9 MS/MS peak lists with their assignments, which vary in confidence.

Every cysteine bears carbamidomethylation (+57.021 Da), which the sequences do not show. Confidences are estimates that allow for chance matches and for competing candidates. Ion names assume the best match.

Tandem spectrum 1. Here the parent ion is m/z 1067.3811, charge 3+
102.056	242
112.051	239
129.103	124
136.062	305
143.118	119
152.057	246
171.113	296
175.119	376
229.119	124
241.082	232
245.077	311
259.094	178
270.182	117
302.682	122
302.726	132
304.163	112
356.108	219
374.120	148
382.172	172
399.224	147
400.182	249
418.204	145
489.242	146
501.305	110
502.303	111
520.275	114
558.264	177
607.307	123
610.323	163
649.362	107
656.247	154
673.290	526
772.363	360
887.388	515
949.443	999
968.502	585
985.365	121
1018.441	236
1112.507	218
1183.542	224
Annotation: no assignments
Sequences that fit: unknown
Observed mass: 3199.121 Da

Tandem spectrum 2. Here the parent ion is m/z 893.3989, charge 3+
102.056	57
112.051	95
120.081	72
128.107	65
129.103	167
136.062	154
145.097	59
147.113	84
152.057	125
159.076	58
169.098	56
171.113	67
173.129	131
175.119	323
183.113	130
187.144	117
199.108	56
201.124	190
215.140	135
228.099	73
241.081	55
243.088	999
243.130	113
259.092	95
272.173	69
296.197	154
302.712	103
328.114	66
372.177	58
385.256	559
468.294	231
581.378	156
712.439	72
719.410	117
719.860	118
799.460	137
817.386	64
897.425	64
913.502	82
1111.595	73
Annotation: no assignments
Sequences that fit: no peptide assigned
Observed mass: 2677.175 Da

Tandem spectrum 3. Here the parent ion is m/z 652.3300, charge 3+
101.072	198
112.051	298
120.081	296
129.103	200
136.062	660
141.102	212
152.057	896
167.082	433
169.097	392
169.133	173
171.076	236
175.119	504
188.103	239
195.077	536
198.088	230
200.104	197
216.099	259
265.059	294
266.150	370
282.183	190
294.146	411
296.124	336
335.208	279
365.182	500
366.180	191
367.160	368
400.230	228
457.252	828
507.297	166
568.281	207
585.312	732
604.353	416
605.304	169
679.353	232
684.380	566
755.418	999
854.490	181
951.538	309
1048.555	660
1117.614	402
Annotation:
mz,ion
175.119,y1 +R
400.230,y4 +PGA
457.252,y5 +G
585.312,y6 +Q
684.380,y7 +V
755.418,y8 +A
854.490,y9 +V
951.538,y10 +P
216.099,b2 +QS
568.281,y6-17
1117.614,y12-98
198.088,b2-18
296.124,b3-17
366.180,b4-18
367.160,b4-17
101.072,a1
188.103,a2
141.102,PA-28 internal
169.097,PA internal
265.059,PS[Phospho] internal
282.183,PAL internal
Sequences that fit:
#1 QSPALGSVPS[Phospho]PVAVQGPGAR - 90%
#2 QSPALGS[Phospho]VPSPVAVQGPGAR - 10%
Mass error: +0.4 ppm | Cleavages seen: 9 of 19 | Observed mass: 1953.968 Da | Order taken from the database: Q1-S2, P3-S10, P17-A19

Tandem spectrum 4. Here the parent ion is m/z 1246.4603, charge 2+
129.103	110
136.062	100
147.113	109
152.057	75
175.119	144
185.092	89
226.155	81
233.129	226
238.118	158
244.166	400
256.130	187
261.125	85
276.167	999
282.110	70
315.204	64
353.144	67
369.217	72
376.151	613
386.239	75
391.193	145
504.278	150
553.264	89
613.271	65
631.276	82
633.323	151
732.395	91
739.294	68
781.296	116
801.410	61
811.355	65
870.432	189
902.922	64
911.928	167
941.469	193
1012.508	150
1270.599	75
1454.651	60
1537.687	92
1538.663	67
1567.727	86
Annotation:
mz,ion
175.119,y1 +R
276.167,y2 +T
391.193,y3 +D
504.278,y4 +L
633.323,y5 +E
732.395,y6 +V
261.125,b2 +PY
376.151,b3 +D
631.276,b6 +PSA
801.410,y7-98
613.271,b6-18
233.129,a2
185.092,PS internal
238.118,PSA-18 internal
256.130,PSA internal
369.217,PSAL internal
Sequences that fit:
#1 PYDPSALS[Phospho]DEEAAS[Phospho]S[Phospho]VELDTR - 85%
#2 PYDPS[Phospho]ALS[Phospho]DEEAASS[Phospho]VELDTR - 10%
Mass error: -2.3 ppm | Cleavages seen: 9 of 20 | Observed mass: 2490.906 Da | Order taken from the database: P1-Y2, P4-A6, L7-S15

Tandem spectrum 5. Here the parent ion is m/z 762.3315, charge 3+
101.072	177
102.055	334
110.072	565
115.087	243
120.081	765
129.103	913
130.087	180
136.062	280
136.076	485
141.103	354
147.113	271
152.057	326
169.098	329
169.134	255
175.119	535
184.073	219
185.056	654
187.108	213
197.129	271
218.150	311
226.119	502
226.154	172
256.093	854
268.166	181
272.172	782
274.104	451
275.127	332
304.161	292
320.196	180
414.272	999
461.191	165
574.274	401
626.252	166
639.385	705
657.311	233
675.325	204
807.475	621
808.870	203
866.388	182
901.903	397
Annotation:
mz,ion
147.113,y1 +K
218.150,y2 +A
414.272,y4 +PV
639.385,y6 +PQ
320.196,y6^2
807.475,y8 +PA
275.127,b2 +HH
461.191,b4 +DA
574.274,b5 +L
675.325,b6 +T
129.103,y1-18
130.087,y1-17
657.311,b6-18
626.252,b11-98^2
268.166,PVA internal
101.072,immonium Q
102.055,immonium E
110.072,immonium H
136.076,immonium Y
Sequences that fit:
#1 HHDALTYS[Phospho]DNDEPAPQPVAK - 90%
#2 HHDALT[Phospho]YSDNDEPAPQPVAK - 5%
Mass error: -3.1 ppm | Cleavages seen: 9 of 19 | Observed mass: 2283.973 Da | Order taken from the database: D3-A4, Y7-E12, P13-A14, P15-Q16, P17-V18

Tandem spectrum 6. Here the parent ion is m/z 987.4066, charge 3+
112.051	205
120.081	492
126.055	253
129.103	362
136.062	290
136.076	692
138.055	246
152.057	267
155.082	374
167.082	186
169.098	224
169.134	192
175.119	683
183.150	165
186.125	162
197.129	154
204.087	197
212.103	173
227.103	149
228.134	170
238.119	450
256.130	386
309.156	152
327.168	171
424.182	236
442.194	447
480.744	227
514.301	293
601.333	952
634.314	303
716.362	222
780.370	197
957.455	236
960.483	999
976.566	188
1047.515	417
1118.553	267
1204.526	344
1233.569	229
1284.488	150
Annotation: no assignments
Sequences that fit: no reliable match
Observed mass: 2959.198 Da

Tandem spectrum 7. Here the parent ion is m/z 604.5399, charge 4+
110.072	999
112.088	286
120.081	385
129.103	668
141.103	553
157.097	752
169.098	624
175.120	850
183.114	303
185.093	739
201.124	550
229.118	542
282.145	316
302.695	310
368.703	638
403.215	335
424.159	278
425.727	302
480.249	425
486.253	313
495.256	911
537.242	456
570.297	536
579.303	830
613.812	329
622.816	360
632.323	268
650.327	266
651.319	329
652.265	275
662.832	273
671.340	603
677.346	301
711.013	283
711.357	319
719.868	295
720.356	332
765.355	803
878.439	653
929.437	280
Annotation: no assignments
Sequences that fit: no peptide assigned
Observed mass: 2414.130 Da

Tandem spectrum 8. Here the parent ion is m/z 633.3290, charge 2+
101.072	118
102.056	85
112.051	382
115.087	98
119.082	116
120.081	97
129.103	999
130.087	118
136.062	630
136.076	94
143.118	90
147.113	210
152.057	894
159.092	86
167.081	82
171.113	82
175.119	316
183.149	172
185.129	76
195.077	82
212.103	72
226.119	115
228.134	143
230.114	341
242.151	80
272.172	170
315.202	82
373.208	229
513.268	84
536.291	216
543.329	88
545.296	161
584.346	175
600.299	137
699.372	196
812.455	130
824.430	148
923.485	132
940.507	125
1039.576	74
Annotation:
mz,ion
147.113,y1 +K
373.208,y3 +PE
129.103,y1-18
130.087,y1-17
513.268,y5-98
600.299,y6-98
699.372,y7-98
812.455,y8-98
940.507,y9-98
1039.576,y10-98
584.346,precursor-98^2
101.072,immonium Q
102.056,immonium E
Sequences that fit:
#1 KVQIVSAS[Phospho]PEK - 90%
#2 KVQIVS[Phospho]ASPEK - 5%
Mass error: +0.5 ppm | Cleavages seen: 2 of 10 | Observed mass: 1264.643 Da | Order taken from the database: K1-S8, P9-E10

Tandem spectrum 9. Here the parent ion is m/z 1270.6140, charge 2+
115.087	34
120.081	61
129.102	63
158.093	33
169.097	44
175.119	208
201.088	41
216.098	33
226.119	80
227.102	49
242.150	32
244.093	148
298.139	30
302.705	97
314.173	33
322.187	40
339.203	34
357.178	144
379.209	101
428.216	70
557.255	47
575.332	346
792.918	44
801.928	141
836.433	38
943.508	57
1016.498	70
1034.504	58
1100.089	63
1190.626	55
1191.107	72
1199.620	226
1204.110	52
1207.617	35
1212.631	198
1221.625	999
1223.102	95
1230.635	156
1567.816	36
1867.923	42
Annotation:
mz,ion
175.119,y1 +R
322.187,y2 +F
379.209,y3 +G
575.332,y5 +PV
1034.504,y10
1190.626,y11 +R
801.928,y15^2
244.093,b2 +NE
357.178,b3 +L
428.216,b4 +A
557.255,b5 +E
158.093,y1-17
1016.498,y10-18
792.918,y15-18^2
836.433,y16-98^2
943.508,y18-98^2
1100.089,y21-98^2
1867.923,b18-98
216.098,a2
1221.625,precursor-98^2
201.088,AE internal
314.173,ELA internal
120.081,immonium F
Sequences that fit:
#1 NELAELTS[Phospho]PTLTRPGSMSPVGFR - 75%
#2 NELAELTSPTLT[Phospho]RPGSMSPVGFR - 10%
#3 NELAELTSPTLTRPGSMS[Phospho]PVGFR - 5%
#4 NELAELTSPT[Phospho]LTRPGSMSPVGFR - 5%
Observed mass: 2539.213 Da

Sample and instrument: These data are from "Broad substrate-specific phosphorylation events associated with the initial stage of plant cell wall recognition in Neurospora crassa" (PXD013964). The analysed material came from Neurospora crassa. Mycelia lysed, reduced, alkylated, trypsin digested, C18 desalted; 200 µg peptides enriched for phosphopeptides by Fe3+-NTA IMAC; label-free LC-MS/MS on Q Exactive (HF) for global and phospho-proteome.